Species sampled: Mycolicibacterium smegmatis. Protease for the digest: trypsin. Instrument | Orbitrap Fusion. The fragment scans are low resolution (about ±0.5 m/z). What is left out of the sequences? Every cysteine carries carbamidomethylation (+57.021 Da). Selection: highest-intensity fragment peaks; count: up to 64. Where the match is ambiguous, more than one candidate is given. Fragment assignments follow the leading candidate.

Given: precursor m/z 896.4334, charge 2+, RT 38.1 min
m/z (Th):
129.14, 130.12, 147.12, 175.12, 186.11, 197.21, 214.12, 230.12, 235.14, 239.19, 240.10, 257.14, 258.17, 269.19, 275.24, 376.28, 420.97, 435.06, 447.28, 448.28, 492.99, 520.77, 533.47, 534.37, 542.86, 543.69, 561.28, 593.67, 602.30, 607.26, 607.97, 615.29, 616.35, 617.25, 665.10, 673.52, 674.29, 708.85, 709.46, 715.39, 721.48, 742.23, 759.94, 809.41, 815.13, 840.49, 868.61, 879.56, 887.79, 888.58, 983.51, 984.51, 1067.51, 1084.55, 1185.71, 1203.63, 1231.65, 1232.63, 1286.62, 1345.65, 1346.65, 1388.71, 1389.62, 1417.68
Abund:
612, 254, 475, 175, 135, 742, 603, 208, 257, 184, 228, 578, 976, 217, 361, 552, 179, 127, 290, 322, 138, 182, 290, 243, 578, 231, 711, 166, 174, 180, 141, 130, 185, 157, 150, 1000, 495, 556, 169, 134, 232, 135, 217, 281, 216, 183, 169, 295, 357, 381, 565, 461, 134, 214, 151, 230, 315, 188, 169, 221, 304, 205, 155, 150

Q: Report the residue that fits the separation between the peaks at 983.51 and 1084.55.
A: The step is 101.04; threonine (T) has residue mass 101.05 and matches it.

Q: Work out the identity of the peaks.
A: 147.12 -> y1 +K, 275.24 -> y2 +Q, 376.28 -> y3 +T, 447.28 -> y4 +A, 809.41 -> y7 +TFN, 214.12 -> b2 +GR, 448.28 -> b4 +PH, 721.48 -> b6 +LC, 983.51 -> b8 +FD, 1084.55 -> b9 +T, 542.86 -> b9^2, 1345.65 -> b11 +FN, 708.85 -> b12^2 +A, 129.14 -> y1-H2O, 257.14 -> y2-H2O, 258.17 -> y2-NH3, 197.21 -> b2-NH3, 1067.51 -> b9-NH3, 186.11 -> a2, 533.47 -> a5, 840.49 -> a7, 1203.63 -> a10, 1388.71 -> a12, 561.28 -> y5 or b5, 616.35 -> y10^2 or b10^2, 1231.65 -> y10 or b10, 887.79 -> p-H2O^2

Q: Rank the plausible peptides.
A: {"GRPHLCFDTFNATQK": "secure"}

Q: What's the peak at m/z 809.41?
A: m/z 809.41 is identified as y7, representing the last 7 residues (TFNATQK), charge 1+.

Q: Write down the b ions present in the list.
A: b2, b4, b6, b8, b9, b11 and b12.

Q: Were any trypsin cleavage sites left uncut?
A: Zero missed sites.

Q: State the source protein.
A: Zinc-dependent alcohol dehydrogenase AdhE2 (adhE2, I7GBX4), residues 102 to 116.